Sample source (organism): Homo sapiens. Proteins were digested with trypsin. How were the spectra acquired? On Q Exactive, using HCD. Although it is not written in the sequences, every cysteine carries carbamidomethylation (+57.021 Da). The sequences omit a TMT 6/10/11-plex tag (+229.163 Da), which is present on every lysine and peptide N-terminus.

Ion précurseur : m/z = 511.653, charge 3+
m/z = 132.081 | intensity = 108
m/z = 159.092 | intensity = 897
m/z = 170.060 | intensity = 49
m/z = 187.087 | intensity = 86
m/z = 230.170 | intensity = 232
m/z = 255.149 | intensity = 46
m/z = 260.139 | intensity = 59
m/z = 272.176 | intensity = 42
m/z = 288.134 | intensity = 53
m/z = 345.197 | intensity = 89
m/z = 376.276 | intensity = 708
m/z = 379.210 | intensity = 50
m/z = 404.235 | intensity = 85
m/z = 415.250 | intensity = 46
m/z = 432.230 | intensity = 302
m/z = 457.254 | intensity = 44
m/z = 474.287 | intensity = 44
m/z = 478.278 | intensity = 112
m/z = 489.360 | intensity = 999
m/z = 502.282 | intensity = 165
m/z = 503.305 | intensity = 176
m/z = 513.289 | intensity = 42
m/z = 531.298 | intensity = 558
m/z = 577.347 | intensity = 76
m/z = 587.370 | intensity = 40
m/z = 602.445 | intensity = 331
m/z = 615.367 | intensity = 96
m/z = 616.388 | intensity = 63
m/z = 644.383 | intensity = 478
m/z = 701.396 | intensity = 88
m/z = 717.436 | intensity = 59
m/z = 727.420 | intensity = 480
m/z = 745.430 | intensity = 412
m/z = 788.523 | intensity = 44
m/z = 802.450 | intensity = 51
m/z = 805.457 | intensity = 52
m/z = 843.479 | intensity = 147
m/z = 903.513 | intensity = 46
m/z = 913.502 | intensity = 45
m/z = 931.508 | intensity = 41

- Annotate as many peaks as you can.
  376.28 -> y1, 489.36 -> y2, 602.45 -> y3, 788.52 -> y4, 345.20 -> b1, 432.23 -> b2, 531.30 -> b3, 644.38 -> b4, 745.43 -> b5, 931.51 -> b6, 513.29 -> b3-H2O, 727.42 -> b5-H2O, 913.50 -> b6-H2O, 404.24 -> a2, 503.31 -> a3, 616.39 -> a4, 717.44 -> a5, 903.51 -> a6, 260.14 -> internal TW-CO, 288.13 -> internal TW, 159.09 -> imm. W, 230.17 -> cleaved tag

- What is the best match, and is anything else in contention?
  DSVLTWLLK
Confidence: very strong

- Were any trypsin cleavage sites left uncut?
  No missed sites.

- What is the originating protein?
  Kinesin-like protein KIF1C (KIF1C, O43896), residues 302 to 310; number of other genes with the same peptide: 4.

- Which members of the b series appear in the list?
  b1, b2, b3, b4, b5 and b6.